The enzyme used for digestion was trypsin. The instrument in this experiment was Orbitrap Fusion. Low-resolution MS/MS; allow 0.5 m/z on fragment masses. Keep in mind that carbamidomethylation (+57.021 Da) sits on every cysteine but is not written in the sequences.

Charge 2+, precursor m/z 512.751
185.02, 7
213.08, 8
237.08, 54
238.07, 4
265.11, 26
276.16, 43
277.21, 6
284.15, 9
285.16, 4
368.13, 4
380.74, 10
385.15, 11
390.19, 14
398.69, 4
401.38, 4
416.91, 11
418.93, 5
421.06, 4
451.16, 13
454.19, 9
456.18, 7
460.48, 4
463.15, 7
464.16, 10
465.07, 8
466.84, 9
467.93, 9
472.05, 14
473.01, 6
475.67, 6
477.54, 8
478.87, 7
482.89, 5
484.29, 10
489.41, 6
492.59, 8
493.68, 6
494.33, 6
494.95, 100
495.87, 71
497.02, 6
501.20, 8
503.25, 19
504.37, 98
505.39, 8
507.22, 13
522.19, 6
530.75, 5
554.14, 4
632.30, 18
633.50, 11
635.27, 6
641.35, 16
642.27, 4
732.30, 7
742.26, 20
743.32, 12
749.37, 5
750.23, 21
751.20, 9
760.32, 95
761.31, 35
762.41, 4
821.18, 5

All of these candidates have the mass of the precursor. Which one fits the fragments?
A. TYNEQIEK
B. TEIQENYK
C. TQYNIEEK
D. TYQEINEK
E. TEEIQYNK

The answer is TYQEINEK, option D. b and y ions matched to peaks: 5 for A, 2 for B, 5 for C, 10 for D and 2 for E.

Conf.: confident, 99%
Ions assigned: y6 at 760.32; a2 at 237.08; y2 at 276.16; y6 13C at 761.31; b2 at 265.11; y4 at 503.25; y5 at 632.30; y3 at 390.19; y6 2+ at 380.74; b6-NH3 at 732.30; b4 at 522.19; b5 at 635.27; b6 at 749.37